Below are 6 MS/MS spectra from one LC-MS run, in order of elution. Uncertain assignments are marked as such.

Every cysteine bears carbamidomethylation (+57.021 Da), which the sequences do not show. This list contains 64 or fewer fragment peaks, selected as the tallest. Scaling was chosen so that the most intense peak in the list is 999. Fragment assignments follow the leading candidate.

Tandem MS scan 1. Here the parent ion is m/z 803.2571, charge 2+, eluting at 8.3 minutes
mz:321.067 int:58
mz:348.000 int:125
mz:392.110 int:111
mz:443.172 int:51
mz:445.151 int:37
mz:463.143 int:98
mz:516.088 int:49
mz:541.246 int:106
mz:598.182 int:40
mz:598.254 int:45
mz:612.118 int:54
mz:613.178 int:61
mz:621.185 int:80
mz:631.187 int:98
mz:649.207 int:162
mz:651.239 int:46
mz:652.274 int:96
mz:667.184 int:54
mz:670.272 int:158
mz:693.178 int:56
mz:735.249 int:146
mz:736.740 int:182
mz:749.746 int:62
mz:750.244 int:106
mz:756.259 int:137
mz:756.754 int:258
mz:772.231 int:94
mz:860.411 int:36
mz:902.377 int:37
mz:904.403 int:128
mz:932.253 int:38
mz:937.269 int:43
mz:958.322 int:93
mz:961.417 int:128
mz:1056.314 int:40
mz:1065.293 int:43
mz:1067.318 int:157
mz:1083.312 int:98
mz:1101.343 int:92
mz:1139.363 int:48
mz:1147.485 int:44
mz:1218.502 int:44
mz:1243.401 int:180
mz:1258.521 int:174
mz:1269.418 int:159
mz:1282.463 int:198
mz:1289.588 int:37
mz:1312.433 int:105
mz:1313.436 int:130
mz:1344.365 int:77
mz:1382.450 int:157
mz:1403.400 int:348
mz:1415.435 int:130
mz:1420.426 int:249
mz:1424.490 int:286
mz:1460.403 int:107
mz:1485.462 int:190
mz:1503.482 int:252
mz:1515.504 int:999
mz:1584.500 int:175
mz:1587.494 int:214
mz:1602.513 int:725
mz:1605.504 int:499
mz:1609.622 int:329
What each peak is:
321.07: b2
392.11: b3
463.14: b4
541.25: y4
631.19: b6-H2O
649.21: b6
1065.29: b9
1605.50: precursor
Proposed sequence: CCAAADPHECYAK + an iron(III) ion in place of three protons (+52.911 Da) (site open) - 40%

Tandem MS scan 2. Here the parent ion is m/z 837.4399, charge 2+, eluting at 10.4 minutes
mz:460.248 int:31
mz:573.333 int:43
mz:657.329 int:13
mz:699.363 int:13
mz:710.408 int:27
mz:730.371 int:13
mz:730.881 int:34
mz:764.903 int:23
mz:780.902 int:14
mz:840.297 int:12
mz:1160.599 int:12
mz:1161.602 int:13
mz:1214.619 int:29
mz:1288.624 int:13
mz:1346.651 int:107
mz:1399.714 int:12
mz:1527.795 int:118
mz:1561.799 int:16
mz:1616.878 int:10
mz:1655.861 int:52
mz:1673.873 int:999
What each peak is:
460.25: y5
573.33: y6
699.36: b7
730.37: y14^2
780.90: y15^2
1160.60: y11
1161.60: y11+i
1214.62: b11
1346.65: y13
1399.71: b14
1527.80: b15
1673.87: precursor
Proposed sequence: LTIGEGQQHHLGGAKQ - 99%
PTMs: none; Calculated monoisotopic mass: 1672.8645 Da; Bonds covered: 9 of 15

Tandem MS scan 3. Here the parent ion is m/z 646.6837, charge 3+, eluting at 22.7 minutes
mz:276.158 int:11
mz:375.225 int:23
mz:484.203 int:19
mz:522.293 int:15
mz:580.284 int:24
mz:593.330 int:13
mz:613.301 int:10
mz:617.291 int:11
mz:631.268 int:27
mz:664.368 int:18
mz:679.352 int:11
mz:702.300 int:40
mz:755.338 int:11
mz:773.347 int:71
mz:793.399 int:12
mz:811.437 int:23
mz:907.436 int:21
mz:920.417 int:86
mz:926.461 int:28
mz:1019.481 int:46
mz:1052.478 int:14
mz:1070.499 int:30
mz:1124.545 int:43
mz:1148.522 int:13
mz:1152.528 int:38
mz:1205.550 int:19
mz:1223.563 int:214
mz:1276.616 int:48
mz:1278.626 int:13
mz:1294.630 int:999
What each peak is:
1019.48: y8
1148.52: y9
1205.55: y10
Proposed sequence: LVLIRHGESTWNLENR at M+1 - 60%

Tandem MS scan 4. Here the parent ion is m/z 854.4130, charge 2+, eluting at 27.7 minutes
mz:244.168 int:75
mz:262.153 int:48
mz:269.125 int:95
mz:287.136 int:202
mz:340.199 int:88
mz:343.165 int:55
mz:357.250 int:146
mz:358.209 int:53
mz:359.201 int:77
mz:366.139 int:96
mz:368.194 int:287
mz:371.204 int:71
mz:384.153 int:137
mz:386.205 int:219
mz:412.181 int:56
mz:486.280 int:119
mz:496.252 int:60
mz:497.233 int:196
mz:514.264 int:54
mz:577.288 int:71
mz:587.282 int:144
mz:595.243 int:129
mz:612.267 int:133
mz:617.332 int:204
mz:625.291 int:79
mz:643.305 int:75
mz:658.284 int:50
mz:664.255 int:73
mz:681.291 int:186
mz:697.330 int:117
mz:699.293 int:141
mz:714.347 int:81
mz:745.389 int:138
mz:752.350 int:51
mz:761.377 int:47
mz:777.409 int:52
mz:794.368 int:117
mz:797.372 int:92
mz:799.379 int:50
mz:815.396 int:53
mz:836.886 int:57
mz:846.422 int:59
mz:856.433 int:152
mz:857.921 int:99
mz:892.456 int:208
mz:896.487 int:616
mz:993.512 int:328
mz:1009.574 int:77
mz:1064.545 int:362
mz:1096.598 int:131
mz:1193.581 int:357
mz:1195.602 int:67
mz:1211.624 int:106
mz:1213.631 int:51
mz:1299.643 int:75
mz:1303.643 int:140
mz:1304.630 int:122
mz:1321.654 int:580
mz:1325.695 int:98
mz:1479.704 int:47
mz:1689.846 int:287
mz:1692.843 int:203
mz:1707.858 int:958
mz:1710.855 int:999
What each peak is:
244.17: y2
269.13: b3-H2O
287.14: b3
357.25: y3
358.21: a4
368.19: b4-H2O
386.21: b4
496.25: b5-H2O
497.23: b5-NH3
514.26: b5
617.33: y5
625.29: b6-H2O
643.31: b6
714.35: b7
745.39: y6
761.38: y13^2
797.37: b8-H2O
815.40: b8
892.46: y7
993.51: y8
1064.55: y9
1193.58: y10
1303.64: y11-H2O
1304.63: y11-NH3
1321.65: y11
Proposed sequence: ANTVQEATFQMELPK at M+1 - 90%
PTMs: none; Calculated monoisotopic mass: 1705.8345 Da; Bonds covered: 11 of 14

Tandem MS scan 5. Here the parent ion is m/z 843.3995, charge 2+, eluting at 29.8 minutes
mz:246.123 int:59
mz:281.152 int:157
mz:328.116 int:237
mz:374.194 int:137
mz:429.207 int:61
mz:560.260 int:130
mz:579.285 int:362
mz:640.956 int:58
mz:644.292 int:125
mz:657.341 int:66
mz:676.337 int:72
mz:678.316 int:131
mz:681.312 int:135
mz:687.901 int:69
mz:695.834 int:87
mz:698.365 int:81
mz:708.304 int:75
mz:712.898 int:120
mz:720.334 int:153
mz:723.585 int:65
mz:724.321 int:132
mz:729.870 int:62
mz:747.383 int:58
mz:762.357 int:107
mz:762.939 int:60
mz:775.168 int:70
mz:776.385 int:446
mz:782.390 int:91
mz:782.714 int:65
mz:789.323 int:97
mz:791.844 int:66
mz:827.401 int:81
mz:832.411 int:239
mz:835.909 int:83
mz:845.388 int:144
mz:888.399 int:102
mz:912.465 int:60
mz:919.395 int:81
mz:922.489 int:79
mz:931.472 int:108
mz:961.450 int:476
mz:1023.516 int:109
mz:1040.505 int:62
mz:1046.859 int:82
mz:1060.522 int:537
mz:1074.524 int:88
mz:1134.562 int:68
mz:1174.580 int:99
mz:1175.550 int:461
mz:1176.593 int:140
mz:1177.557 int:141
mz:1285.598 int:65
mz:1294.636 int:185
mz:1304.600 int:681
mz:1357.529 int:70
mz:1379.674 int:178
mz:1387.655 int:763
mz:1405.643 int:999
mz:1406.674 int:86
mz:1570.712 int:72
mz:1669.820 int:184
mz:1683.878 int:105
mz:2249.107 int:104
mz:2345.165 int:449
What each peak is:
281.15: y2
644.29: b11-NH3^2
832.41: b7
961.45: b8
1060.52: b9
1175.55: b10
1304.60: b11
1405.64: b12
Proposed sequence: RPCFSALEVDETYV - 80%

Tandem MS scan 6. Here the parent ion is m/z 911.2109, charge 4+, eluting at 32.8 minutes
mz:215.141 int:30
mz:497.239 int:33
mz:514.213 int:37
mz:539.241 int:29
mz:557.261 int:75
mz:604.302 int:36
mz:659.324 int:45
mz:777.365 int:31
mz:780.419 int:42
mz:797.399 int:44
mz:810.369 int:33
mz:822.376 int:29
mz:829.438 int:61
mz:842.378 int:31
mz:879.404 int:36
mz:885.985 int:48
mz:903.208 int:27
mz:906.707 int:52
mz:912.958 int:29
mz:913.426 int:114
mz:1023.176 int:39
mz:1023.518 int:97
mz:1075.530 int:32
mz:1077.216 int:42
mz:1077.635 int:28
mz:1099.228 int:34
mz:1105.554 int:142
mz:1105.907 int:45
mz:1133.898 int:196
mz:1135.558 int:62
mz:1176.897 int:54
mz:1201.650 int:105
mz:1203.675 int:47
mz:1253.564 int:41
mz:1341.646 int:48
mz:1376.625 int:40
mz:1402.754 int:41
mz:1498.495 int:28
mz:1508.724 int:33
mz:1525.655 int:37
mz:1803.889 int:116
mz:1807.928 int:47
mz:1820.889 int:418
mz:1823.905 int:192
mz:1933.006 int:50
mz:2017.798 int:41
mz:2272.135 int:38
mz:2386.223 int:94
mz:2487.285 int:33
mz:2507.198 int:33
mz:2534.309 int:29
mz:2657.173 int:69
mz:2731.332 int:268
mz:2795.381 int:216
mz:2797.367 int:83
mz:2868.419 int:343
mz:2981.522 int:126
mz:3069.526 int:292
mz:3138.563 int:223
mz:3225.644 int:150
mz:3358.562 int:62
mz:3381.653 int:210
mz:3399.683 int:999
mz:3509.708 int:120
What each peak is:
215.14: a2
557.26: b6-H2O
829.44: y14^2
885.99: y15^2
906.71: precursor-NH3^4
1075.53: y29^3
1201.65: y9
2386.22: y20
2487.29: y21
2795.38: y24
3381.65: y31-NH3
3509.71: y32-H2O
Proposed sequence: IESSSASLANGHTLDLNCLVASQAPHTITWYKR at M+1 - 55% or IESSSASLAN(+0.98)GHTLDLNCLVASQAPHTITWYKR - 5%

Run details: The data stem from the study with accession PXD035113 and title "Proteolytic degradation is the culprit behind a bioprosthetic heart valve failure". The sample material stems from Homo sapiens. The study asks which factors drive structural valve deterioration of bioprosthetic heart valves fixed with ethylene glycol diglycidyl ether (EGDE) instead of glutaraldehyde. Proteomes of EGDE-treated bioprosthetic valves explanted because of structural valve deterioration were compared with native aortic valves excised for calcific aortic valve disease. Proteins were proteolysed with trypsin. Data were collected on maXis.